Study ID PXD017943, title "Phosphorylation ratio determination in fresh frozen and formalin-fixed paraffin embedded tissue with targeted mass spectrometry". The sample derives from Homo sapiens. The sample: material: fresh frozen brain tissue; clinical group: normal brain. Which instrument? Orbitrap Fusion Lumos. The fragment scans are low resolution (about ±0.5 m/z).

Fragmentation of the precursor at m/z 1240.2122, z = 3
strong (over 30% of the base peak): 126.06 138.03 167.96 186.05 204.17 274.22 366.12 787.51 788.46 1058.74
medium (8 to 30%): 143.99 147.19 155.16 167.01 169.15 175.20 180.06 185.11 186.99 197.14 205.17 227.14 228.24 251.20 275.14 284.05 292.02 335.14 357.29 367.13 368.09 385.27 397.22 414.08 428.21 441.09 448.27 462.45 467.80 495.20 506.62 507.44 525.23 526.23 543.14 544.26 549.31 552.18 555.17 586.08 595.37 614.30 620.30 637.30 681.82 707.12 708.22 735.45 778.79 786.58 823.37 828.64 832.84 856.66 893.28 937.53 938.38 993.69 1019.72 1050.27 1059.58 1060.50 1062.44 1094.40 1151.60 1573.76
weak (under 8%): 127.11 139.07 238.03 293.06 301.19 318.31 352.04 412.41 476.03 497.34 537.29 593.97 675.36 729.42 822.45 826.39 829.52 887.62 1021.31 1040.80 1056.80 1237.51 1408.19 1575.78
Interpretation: not identified